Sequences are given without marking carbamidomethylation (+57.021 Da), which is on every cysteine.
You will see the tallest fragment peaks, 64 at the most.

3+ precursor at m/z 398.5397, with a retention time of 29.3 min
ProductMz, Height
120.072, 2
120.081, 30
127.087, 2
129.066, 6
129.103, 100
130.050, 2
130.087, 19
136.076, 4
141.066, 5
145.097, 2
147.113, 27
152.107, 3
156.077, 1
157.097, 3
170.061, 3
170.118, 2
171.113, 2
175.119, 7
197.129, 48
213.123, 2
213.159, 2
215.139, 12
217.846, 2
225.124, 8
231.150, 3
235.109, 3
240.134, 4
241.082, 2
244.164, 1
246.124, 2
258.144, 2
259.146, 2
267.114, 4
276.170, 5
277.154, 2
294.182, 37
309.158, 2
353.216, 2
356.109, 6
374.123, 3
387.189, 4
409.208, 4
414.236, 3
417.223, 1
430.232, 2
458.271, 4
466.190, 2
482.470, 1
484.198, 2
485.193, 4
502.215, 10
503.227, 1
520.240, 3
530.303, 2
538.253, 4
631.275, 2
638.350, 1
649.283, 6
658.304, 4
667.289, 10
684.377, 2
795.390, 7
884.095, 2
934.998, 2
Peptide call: ELGVKEEDFK
Reliability: 99%
Modifications: none
Chemical formula: C53H84N12O19
Monoisotopic mass: 1192.5976 Da
Matched intensity: 64%
Bonds covered: 6 of 9
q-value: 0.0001
From protein: Probable alcohol dehydrogenase (PMI0657, B4ESZ6)
Protein positions: 342-351
Taxon: Proteus mirabilis
Measured neutral mass: 1192.597 Da
Peaks accounted for: 147.113 y1, 294.182 y2, 409.208 y3, 538.253 y4, 667.289 y5, 795.390 y6, 129.103 y1-18, 130.087 y1-17, 276.170 y2-18, 277.154 y2-17, 520.240 y4-18, 649.283 y5-18, 225.124 b2-18, 638.350 b6-18, 215.139 a2, 387.189 int(KEE), 414.236 int(GVKE), 502.215 int(KEED), 120.081 immonium F

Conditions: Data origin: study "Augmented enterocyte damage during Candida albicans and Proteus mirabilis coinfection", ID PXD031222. Species in the dataset: Candida albicans and Proteus mirabilis HI4320. Conditions of this sample: strain: HI4320; medium: KBM cell culture medium; treatment: none (unconditioned medium); time: 5 h. Proteins were subjected to digestion with trypsin. Mass spectrometer: Q Exactive HF.